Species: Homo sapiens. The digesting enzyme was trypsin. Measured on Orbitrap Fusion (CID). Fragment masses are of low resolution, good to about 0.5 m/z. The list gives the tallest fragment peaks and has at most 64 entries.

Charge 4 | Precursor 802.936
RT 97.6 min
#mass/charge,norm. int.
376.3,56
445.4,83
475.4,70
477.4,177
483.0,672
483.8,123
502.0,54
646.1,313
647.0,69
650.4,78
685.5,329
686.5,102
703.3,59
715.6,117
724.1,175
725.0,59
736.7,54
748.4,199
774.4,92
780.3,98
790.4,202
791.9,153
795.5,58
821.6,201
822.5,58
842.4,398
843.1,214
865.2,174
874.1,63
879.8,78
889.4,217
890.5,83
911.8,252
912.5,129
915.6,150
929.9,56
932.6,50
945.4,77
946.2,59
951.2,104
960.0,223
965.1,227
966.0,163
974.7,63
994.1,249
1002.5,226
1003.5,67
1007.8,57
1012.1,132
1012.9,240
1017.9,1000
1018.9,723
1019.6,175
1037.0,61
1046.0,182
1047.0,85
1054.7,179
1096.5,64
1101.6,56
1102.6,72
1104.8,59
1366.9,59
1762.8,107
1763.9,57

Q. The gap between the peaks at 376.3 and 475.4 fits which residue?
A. The step is 99.1; valine (V) has residue mass 99.1 and matches it.

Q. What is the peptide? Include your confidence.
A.
- [TMT6plex]-SC[Carbamidomethyl]PSEVLVC[Carbamidomethyl]TTSPDRPGPPTRPLVK[TMT6plex] [99%]

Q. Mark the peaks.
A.
y1 376.3
y2 475.4
y4 685.5
y10(2+) 646.1
y11(2+) 724.1
y16(2+) 974.7
y16(3+) 650.4
y17(2+) 1054.7
y18(3+) 736.7
y19(3+) 774.4
y23(2+) 1366.9
y23(3+) 911.8
y24(3+) 965.1
b5 790.4
b6 889.4
b6(2+) 445.4
b7 1002.5
b8 1101.6
b14 1762.8
b15(2+) 960.0
b17(2+) 1037.0
b21(3+) 842.4
b15-H2O(2+) 951.2
y4 M+1 686.5
b6 M+1 890.5
b7 M+1 1003.5
b14 M+1 1763.9

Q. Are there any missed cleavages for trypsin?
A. None were missed.

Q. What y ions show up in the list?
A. y1, y2, y4, y10, y11, y16, y17, y18, y19, y23 and y24.

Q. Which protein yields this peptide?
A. Fibronectin type III domain-containing protein 3B (FNDC3B, Q53EP0), residues 557 to 581.

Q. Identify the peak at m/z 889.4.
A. Ion b6 is the peak at m/z 889.4: the first 6 residues (SCPSEV), charge 1+.